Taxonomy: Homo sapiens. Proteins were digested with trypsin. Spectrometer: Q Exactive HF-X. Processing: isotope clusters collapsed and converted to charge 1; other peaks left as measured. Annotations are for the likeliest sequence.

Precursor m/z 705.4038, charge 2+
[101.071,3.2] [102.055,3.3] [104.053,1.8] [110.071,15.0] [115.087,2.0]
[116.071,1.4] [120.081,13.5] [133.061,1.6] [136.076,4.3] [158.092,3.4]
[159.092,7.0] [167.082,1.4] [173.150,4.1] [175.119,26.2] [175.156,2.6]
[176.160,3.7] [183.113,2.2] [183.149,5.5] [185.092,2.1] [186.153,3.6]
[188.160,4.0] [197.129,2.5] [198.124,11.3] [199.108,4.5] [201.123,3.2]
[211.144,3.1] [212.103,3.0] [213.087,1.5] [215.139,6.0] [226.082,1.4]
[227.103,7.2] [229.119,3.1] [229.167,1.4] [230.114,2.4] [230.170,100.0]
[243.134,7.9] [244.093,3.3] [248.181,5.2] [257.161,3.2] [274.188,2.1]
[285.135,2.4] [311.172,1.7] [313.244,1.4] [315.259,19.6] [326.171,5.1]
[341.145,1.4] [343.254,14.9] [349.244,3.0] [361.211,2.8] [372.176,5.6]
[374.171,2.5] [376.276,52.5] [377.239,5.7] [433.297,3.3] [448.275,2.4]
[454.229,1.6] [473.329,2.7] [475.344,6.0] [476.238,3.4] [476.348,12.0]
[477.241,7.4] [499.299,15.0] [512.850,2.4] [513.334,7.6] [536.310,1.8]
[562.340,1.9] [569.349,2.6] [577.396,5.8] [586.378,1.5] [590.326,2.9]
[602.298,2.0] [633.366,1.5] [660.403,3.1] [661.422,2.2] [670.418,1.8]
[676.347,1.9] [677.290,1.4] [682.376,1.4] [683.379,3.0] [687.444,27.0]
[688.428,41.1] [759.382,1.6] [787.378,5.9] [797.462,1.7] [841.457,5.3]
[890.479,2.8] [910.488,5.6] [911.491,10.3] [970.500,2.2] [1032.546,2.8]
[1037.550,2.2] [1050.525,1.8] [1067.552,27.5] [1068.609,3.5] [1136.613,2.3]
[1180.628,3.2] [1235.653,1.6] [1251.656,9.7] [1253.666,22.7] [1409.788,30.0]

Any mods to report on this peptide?
Yes. To be listed: a TMT 6/10/11-plex tag on the N-terminus.

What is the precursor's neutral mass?
It is 1408.793 Da, since (m/z − 1.00728) × 2 gives that value.

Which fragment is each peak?
m/z 175.119: y1
m/z 274.188: y2
m/z 841.457: y7
m/z 970.500: y8
m/z 1067.552: y9
m/z 343.254: b1
m/z 569.349: b3
m/z 890.479: b6
m/z 1037.550: b7
m/z 1136.613: b8
m/z 158.092: y1-NH3
m/z 257.161: y2-NH3
m/z 590.326: y5-NH3
m/z 477.241: y8-NH3++
m/z 1050.525: y9-NH3
m/z 315.259: a1
m/z 102.055: Imm-E
m/z 120.081: Imm-F
m/z 230.170: whole tag

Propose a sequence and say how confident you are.
(tmt)-IPEFSSFVVR - very strong, 99%

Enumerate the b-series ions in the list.
b1, b3, b6, b7 and b8.

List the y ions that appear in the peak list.
y1, y2, y7, y8 and y9.